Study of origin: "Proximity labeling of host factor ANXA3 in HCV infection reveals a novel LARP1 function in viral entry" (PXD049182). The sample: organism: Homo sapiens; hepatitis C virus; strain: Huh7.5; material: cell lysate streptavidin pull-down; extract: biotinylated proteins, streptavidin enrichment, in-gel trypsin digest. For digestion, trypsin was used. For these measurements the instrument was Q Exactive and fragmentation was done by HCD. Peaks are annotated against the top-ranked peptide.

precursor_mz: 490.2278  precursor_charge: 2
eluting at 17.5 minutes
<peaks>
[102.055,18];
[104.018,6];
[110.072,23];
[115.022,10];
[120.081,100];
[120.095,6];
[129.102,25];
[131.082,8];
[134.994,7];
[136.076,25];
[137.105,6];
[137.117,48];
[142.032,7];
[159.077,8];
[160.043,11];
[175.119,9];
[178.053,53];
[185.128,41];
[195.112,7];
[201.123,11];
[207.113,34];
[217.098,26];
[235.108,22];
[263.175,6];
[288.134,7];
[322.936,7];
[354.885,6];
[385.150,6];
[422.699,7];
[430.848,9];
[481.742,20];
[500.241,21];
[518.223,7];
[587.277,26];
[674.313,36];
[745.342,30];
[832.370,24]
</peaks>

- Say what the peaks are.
  * 185.128 = y1 +R(+10.01)
* 500.241 = y6
* 587.277 = y7 +S
* 674.313 = y8 +S
* 745.342 = y9 +A
* 832.370 = y10 +S
* 235.108 = b2 +FS
* 217.098 = b2-H2O
* 288.134 = b3-H2O
* 207.113 = a2
* 131.082 = int SA-CO
* 159.077 = int SA
* 120.081 = F immonium

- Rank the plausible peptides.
  FSASSGGGGSR(+10.01) (confident, 99%)

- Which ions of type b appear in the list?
  b2.

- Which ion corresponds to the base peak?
  The m/z 120.081 peak is F immonium, meaning the immonium ion of phenylalanine.